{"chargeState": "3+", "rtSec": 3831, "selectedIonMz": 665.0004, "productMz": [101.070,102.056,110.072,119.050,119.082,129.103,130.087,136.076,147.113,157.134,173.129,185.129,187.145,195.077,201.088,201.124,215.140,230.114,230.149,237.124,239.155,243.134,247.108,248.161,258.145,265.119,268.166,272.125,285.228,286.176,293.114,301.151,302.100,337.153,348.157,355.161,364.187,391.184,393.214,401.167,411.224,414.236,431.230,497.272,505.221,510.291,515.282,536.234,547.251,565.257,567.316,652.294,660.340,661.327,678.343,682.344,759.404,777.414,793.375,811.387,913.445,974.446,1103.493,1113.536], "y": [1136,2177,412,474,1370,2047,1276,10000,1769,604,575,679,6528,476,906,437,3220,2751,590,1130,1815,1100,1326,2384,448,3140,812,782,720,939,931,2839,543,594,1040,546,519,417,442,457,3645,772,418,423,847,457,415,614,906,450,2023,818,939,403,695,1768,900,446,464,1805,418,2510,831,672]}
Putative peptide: TQAITYVLEYEDGVYTK
How sure: almost certain
Also possible: none close
Modified residues: none | Monoisotopic mass: 1991.9728 Da | Mass error: +3.3 ppm | Explained intensity: 81% | Cleavages seen: 15 of 16 | Protein: Uncharacterized protein (TPHV1_310012, A0A0B7GV42) | Neutral mass: 1991.979 Da
Fragment assignments:
101.070 → imm(Q)
102.056 → imm(E)
129.103 → y1-18
130.087 → y1-17
136.076 → imm(Y)
147.113 → y1
157.134 → int. AI-28
185.129 → int. AI
187.145 → int. IT-28
215.140 → int. IT
230.114 → b2
230.149 → y2-18
237.124 → int. TY-28
243.134 → int. LE
247.108 → int. TY-18
248.161 → y2
265.119 → int. TY
268.166 → int. AIT-18
272.125 → int. DGV
286.176 → int. AIT
293.114 → int. EY
301.151 → b3
302.100 → int. EDG
364.187 → int. TYV
393.214 → y3-18
401.167 → int. EDGV
411.224 → y3
414.236 → b4
497.272 → b5-18
510.291 → y4
515.282 → b5
567.316 → y5
660.340 → b6-18
678.343 → b6
682.344 → y6
759.404 → b7-18
777.414 → b7
793.375 → y7-18
811.387 → y7
974.446 → y8
1103.493 → y9

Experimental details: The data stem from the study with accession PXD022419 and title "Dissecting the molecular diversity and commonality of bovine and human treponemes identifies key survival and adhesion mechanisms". Sample conditions: material: cell pellet. The proteins underwent trypsin digestion. MS/MS acquired on Q Exactive.